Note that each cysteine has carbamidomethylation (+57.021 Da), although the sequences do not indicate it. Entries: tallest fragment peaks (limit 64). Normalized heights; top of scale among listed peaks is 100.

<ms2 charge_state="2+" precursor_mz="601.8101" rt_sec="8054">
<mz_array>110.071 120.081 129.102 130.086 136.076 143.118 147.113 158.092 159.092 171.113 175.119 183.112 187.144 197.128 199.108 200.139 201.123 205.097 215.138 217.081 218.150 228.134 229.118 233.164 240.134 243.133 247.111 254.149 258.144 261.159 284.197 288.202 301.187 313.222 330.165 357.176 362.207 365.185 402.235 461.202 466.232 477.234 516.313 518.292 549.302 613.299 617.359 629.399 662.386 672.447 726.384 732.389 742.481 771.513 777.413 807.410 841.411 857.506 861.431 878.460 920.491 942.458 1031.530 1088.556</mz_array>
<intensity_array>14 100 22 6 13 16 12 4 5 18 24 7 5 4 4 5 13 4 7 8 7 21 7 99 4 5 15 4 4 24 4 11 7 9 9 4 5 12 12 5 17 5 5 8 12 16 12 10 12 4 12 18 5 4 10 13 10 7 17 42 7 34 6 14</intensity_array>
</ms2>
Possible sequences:
- FITDLFTM[+15.9949]AK [99%]
Molecular formula: C56H87N11O16S
Calculated monoisotopic mass: 1201.6053 Da
Precursor mass error: +0.3 ppm
Intensity explained: 62%
Bonds covered: 8 of 9
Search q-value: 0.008
Measured neutral mass: 1201.606 Da
Ion assignments:
120.081  imm(F)
129.102  y1-H2O+
130.086  y1-NH3+
147.113  y1+
187.144  internal IT-CO
197.128  internal IT-H2O
200.139  y2-H2O+
201.123  y2-NH3+
215.138  internal IT
217.081  internal TD
218.150  y2+
229.118  internal DL
233.164  a2+
261.159  b2+
301.187  y3-CH4SO+
330.165  internal ITD
362.207  b3+
365.185  y3+
402.235  y4-CH4SO+
466.232  y4+
477.234  b4+
549.302  y5-CH4SO+
613.299  y5+
662.386  y6-CH4SO+
726.384  y6+
777.413  y7-CH4SO+
841.411  y7+
878.460  y8-CH4SO+
942.458  y8+

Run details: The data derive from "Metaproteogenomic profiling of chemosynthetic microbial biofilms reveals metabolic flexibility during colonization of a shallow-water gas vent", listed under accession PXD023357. The sample: organism: microbial mat metagenome (Epsilon- and Gammaproteobacteria); material: filamentous microbial biofilm; setting: shallow-water marine gas vent, about 3 m depth; extract: total protein, Laemmli buffer and urea, in-gel trypsin digest; method: label-free nanoLC-MS/MS, C18, Q Exactive HF, data-dependent acquisition. Protein digestion was performed with trypsin.